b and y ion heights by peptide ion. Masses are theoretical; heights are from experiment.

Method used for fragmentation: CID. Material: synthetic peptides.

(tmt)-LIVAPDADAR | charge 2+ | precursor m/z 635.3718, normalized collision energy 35
```
Peak: 246.1561, Intensity: 71 [y2]
Peak: 343.2543, Intensity: 15 [b1]
Peak: 432.2201, Intensity: 23 [y4]
Peak: 456.3383, Intensity: 18 [b2]
Peak: 555.4067, Intensity: 20 [b3]
Peak: 644.2998, Intensity: 4 [y6]
Peak: 715.3369, Intensity: 9 [y7]
Peak: 814.4053, Intensity: 16 [y8]
Peak: 838.5236, Intensity: 47 [b6]
Peak: 909.5607, Intensity: 2 [b7]
Peak: 927.4894, Intensity: 21 [y9]
Peak: 1024.5876, Intensity: 100 [b8]
Peak: 1095.6248, Intensity: 4 [b9]
```

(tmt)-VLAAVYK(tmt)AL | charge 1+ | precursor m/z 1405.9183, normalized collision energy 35
```
Peak: 442.3227, Intensity: 4 [b2]
Peak: 513.3598, Intensity: 8 [b3]
Peak: 560.3969, Intensity: 6 [y3]
Peak: 584.3969, Intensity: 17 [b4]
Peak: 683.4653, Intensity: 23 [b5]
Peak: 723.4603, Intensity: 17 [y4]
Peak: 822.5287, Intensity: 7 [y5]
Peak: 846.5287, Intensity: 15 [b6]
Peak: 893.5658, Intensity: 7 [y6]
Peak: 964.6029, Intensity: 8 [y7]
Peak: 1077.6869, Intensity: 14 [y8]
Peak: 1203.7865, Intensity: 100 [b7]
Peak: 1274.8236, Intensity: 75 [b8]
```

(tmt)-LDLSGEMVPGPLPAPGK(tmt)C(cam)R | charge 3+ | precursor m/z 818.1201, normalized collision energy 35
```
Peak: 343.2543, Intensity: 5 [b1]
Peak: 375.2181, Intensity: 1 [y4++]
Peak: 423.7445, Intensity: 7 [y5++]
Peak: 458.2812, Intensity: 21 [b2]
Peak: 459.2631, Intensity: 6 [y6++]
Peak: 507.7894, Intensity: 22 [y7++]
Peak: 564.3315, Intensity: 2 [y8++]
Peak: 571.3653, Intensity: 8 [b3]
Peak: 612.8578, Intensity: 13 [y9++]
Peak: 641.3686, Intensity: 9 [y10++]
Peak: 658.3973, Intensity: 11 [b4]
Peak: 689.8950, Intensity: 100 [y11++]
Peak: 692.4075, Intensity: 6 [y3]
Peak: 715.4188, Intensity: 8 [b5]
Peak: 739.4292, Intensity: 11 [y12++]
Peak: 749.4290, Intensity: 4 [y4]
Peak: 804.9494, Intensity: 10 [y13++]
Peak: 844.4614, Intensity: 33 [b6]
Peak: 846.4818, Intensity: 18 [y5]
Peak: 869.4707, Intensity: 1 [y14++]
Peak: 897.9814, Intensity: 7 [y15++]
Peak: 917.5189, Intensity: 5 [y6]
Peak: 941.4974, Intensity: 7 [y16++]
Peak: 975.5018, Intensity: 51 [b7]
Peak: 998.0395, Intensity: 13 [y17++]
Peak: 1014.5716, Intensity: 46 [y7]
Peak: 1055.5530, Intensity: 9 [y18++]
Peak: 1059.6053, Intensity: 2 [b17++]
Peak: 1074.5703, Intensity: 63 [b8]
Peak: 1127.6556, Intensity: 4 [y8]
Peak: 1139.6206, Intensity: 8 [b18++]
Peak: 1171.6230, Intensity: 1 [b9]
Peak: 1224.7084, Intensity: 7 [y9]
Peak: 1228.6445, Intensity: 5 [b10]
Peak: 1281.7299, Intensity: 6 [y10]
Peak: 1325.6973, Intensity: 2 [b11]
Peak: 1378.7827, Intensity: 25 [y11]
Peak: 1438.7814, Intensity: 2 [b12]
Peak: 1477.8511, Intensity: 4 [y12]
```

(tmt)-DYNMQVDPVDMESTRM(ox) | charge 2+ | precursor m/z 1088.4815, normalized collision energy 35
```
Peak: 345.1971, Intensity: 8 [b1]
Peak: 508.2605, Intensity: 5 [b2]
Peak: 510.2341, Intensity: 5 [y4]
Peak: 622.3034, Intensity: 16 [b3]
Peak: 639.2767, Intensity: 2 [y5]
Peak: 753.3439, Intensity: 12 [b4]
Peak: 770.3171, Intensity: 45 [y6]
Peak: 881.4025, Intensity: 31 [b5]
Peak: 885.3441, Intensity: 5 [y7]
Peak: 916.3866, Intensity: 6 [y15++]
Peak: 980.4709, Intensity: 31 [b6]
Peak: 984.4125, Intensity: 2 [y8]
Peak: 1005.9586, Intensity: 25 [b15++]
Peak: 1095.4978, Intensity: 100 [b7]
Peak: 1196.4922, Intensity: 9 [y10]
Peak: 1291.6190, Intensity: 3 [b9]
Peak: 1295.5607, Intensity: 5 [y11]
Peak: 1406.6460, Intensity: 42 [b10]
Peak: 1423.6191, Intensity: 3 [y12]
Peak: 1537.6864, Intensity: 3 [b11]
Peak: 1554.6597, Intensity: 5 [y13]
Peak: 1666.7290, Intensity: 8 [b12]
Peak: 1668.7026, Intensity: 2 [y14]
Peak: 1831.7660, Intensity: 5 [y15]
```

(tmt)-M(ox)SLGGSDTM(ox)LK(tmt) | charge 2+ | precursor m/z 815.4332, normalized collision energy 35
```
Peak: 376.2757, Intensity: 27 [y1]
Peak: 377.2056, Intensity: 18 [b1]
Peak: 489.3598, Intensity: 9 [y2]
Peak: 577.3217, Intensity: 18 [b3]
Peak: 634.3431, Intensity: 9 [b4]
Peak: 737.4429, Intensity: 100 [y4]
Peak: 893.4236, Intensity: 82 [b7]
Peak: 996.5233, Intensity: 9 [y7]
Peak: 1053.5448, Intensity: 27 [y8]
Peak: 1166.6288, Intensity: 9 [y9]
Peak: 1253.6609, Intensity: 18 [y10]
Peak: 1254.5907, Intensity: 27 [b10]
```

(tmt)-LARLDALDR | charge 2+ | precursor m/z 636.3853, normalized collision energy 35
```
Peak: 343.2543, Intensity: 3 [b1]
Peak: 399.7554, Intensity: 7 [b5++]
Peak: 414.2914, Intensity: 3 [b2]
Peak: 474.2671, Intensity: 83 [y4]
Peak: 491.8160, Intensity: 2 [b7++]
Peak: 549.3295, Intensity: 62 [b8++]
Peak: 570.3925, Intensity: 5 [b3]
Peak: 589.2940, Intensity: 4 [y5]
Peak: 683.4766, Intensity: 1 [b4]
Peak: 702.3781, Intensity: 4 [y6]
Peak: 798.5035, Intensity: 95 [b5]
Peak: 869.5406, Intensity: 2 [b6]
Peak: 982.6247, Intensity: 3 [b7]
Peak: 1097.6516, Intensity: 100 [b8]
```

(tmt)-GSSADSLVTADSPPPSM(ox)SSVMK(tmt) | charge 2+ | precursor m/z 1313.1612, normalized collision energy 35
```
Peak: 376.2757, Intensity: 2 [y1]
Peak: 461.2557, Intensity: 2 [b3]
Peak: 507.3162, Intensity: 5 [y2]
Peak: 532.2928, Intensity: 2 [b4]
Peak: 606.3846, Intensity: 1 [y3]
Peak: 647.3198, Intensity: 39 [b5]
Peak: 693.4167, Intensity: 5 [y4]
Peak: 734.3518, Intensity: 10 [b6]
Peak: 780.4487, Intensity: 6 [y5]
Peak: 789.8889, Intensity: 1 [y13++]
Peak: 840.4127, Intensity: 2 [y14++]
Peak: 847.4359, Intensity: 22 [b7]
Peak: 889.9470, Intensity: 1 [y15++]
Peak: 927.4841, Intensity: 3 [y6]
Peak: 946.5043, Intensity: 32 [b8]
Peak: 990.0050, Intensity: 1 [y17++]
Peak: 1014.5161, Intensity: 3 [y7]
Peak: 1047.5520, Intensity: 19 [b9]
Peak: 1083.0370, Intensity: 2 [y19++]
Peak: 1111.5688, Intensity: 10 [y8]
Peak: 1118.5891, Intensity: 13 [b10]
Peak: 1126.5530, Intensity: 3 [y20++]
Peak: 1170.0691, Intensity: 3 [y21++]
Peak: 1208.6217, Intensity: 16 [y9]
Peak: 1233.6160, Intensity: 100 [b11]
Peak: 1320.6481, Intensity: 12 [b12]
Peak: 1392.7064, Intensity: 43 [y11]
Peak: 1417.7008, Intensity: 6 [b13]
Peak: 1507.7334, Intensity: 7 [y12]
Peak: 1514.7535, Intensity: 5 [b14]
Peak: 1578.7705, Intensity: 6 [y13]
Peak: 1679.8181, Intensity: 7 [y14]
Peak: 1698.8384, Intensity: 1 [b16]
Peak: 1778.8866, Intensity: 2 [y15]
Peak: 1979.0027, Intensity: 6 [y17]
```

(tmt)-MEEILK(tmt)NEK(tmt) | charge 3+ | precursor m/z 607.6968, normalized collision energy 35
```
Peak: 188.6415, Intensity: 4 [y1++]
Peak: 361.2107, Intensity: 22 [b1]
Peak: 376.2757, Intensity: 53 [y1]
Peak: 488.8132, Intensity: 41 [y4++]
Peak: 490.2533, Intensity: 50 [b2]
Peak: 505.3183, Intensity: 25 [y2]
Peak: 545.3552, Intensity: 31 [y5++]
Peak: 619.2959, Intensity: 86 [b3]
Peak: 658.8860, Intensity: 47 [b7++]
Peak: 666.4186, Intensity: 73 [y7++]
Peak: 723.4073, Intensity: 48 [b8++]
Peak: 730.9399, Intensity: 100 [y8++]
Peak: 732.3799, Intensity: 94 [b4]
Peak: 845.4640, Intensity: 24 [b5]
Peak: 976.6191, Intensity: 8 [y4]
Peak: 1089.7032, Intensity: 4 [y5]
Peak: 1202.7872, Intensity: 3 [y6]
Peak: 1316.7648, Intensity: 1 [b7]
```

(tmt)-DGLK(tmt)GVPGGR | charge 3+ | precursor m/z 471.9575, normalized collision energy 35
```
Peak: 175.1190, Intensity: 5 [y1]
Peak: 345.1971, Intensity: 35 [b1]
Peak: 386.2146, Intensity: 12 [y4]
Peak: 402.2186, Intensity: 2 [b2]
Peak: 436.7839, Intensity: 10 [b4++]
Peak: 450.2849, Intensity: 21 [y7++]
Peak: 465.2946, Intensity: 29 [b5++]
Peak: 485.2831, Intensity: 1 [y5]
Peak: 506.8269, Intensity: 3 [y8++]
Peak: 514.8289, Intensity: 41 [b6++]
Peak: 515.3027, Intensity: 22 [b3]
Peak: 535.3376, Intensity: 100 [y9++]
Peak: 542.3045, Intensity: 4 [y6]
Peak: 563.3552, Intensity: 2 [b7++]
Peak: 591.8660, Intensity: 4 [b8++]
Peak: 620.3767, Intensity: 22 [b9++]
```

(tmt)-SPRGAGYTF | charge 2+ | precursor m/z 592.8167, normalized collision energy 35
```
Peak: 267.1339, Intensity: 33 [y2]
Peak: 314.1924, Intensity: 4 [b4++]
Peak: 317.2022, Intensity: 32 [b1]
Peak: 349.7110, Intensity: 7 [b5++]
Peak: 378.2217, Intensity: 13 [b6++]
Peak: 386.1928, Intensity: 2 [y7++]
Peak: 414.2550, Intensity: 2 [b2]
Peak: 430.1973, Intensity: 1 [y3]
Peak: 459.7534, Intensity: 40 [b7++]
Peak: 487.2187, Intensity: 18 [y4]
Peak: 510.2772, Intensity: 100 [b8++]
Peak: 570.3561, Intensity: 88 [b3]
Peak: 615.2773, Intensity: 3 [y6]
Peak: 627.3776, Intensity: 2 [b4]
Peak: 698.4147, Intensity: 3 [b5]
Peak: 755.4362, Intensity: 6 [b6]
Peak: 771.3784, Intensity: 2 [y7]
Peak: 868.4312, Intensity: 62 [y8]
Peak: 918.4995, Intensity: 22 [b7]
Peak: 1019.5472, Intensity: 7 [b8]
```